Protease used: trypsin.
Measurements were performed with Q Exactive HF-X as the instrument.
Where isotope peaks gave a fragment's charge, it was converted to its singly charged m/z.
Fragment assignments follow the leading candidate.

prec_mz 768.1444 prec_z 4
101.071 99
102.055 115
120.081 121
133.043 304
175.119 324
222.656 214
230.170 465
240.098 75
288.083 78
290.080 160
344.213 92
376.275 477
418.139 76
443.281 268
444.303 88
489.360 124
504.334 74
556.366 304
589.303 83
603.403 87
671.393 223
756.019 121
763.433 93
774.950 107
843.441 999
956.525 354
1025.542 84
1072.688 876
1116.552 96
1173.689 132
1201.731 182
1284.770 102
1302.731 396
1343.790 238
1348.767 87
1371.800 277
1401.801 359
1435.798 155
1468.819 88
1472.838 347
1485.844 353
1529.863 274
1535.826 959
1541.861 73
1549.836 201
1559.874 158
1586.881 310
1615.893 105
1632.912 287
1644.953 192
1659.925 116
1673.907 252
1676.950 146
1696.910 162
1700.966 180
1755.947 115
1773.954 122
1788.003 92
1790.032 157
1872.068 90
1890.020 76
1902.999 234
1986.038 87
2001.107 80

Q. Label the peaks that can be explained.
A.
m/z 376.28: y1+ +K(tmt)
m/z 504.33: y2+ +Q
m/z 1072.69: y5+ +PNK(tmt)
m/z 1201.73: y6+ +E
m/z 1348.77: y7+ +M(ox)
m/z 1435.80: y8+ +S
m/z 1549.84: y9+ +N
m/z 1696.91: y10+ +F
m/z 344.21: b1+ +(tmt)-N
m/z 443.28: b2+ +V
m/z 556.37: b3+ +I
m/z 671.39: b4+ +D
m/z 843.44: b6+ +GD
m/z 956.53: b7+ +L
m/z 1116.55: b8+ +C(cam)
m/z 1284.77: y7-CH4SO+
m/z 1371.80: y8-CH4SO+
m/z 1485.84: y9-CH4SO+
m/z 1632.91: y10-CH4SO+
m/z 1890.02: y12-CH4SO+
m/z 288.08: internal DGD
m/z 418.14: internal C(cam)EQ
m/z 101.07: imm(Q)
m/z 102.06: imm(E)
m/z 120.08: imm(F)
m/z 133.04: imm(C(cam))
m/z 230.17: whole tag

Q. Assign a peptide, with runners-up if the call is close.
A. (tmt)-NVIDGDLC(cam)EQFNSM(ox)EPNK(tmt)QK(tmt)
Conf.: 0.99

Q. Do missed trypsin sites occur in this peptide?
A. Yes, 1: after K18.